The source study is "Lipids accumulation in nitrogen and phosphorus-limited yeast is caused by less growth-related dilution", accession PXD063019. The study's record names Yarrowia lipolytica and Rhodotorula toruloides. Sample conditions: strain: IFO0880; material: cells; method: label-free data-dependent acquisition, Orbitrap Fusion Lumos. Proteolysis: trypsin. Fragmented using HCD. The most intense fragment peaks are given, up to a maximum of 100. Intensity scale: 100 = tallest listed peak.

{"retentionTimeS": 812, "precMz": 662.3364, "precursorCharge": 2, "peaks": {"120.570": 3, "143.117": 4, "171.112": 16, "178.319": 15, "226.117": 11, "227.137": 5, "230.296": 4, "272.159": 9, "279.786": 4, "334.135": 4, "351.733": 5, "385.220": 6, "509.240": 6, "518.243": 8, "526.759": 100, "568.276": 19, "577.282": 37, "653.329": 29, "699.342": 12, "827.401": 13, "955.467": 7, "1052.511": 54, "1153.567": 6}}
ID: VATPQQAQDTHK (near certain, 99%)
Modified residues: none | Molecular formula: C55H90N18O20 | Monoisotopic mass: 1322.6579 Da | Mass error: +0.3 ppm | Share of listed intensity explained: 88% | Backbone bonds with an ion: 6 of 11 | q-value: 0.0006
Annotation: [(385.22, "y3"), (699.34, "y6"), (827.40, "y7"), (955.47, "y8"), (1052.51, "y9"), (526.76, "y9^2"), (1153.57, "y10"), (577.28, "y10^2"), (171.11, "b2"), (272.16, "b3"), (518.24, "y9-NH3^2"), (568.28, "y10-H2O^2"), (143.12, "a2"), (653.33, "parent-H2O^2"), (226.12, "internal PQ")]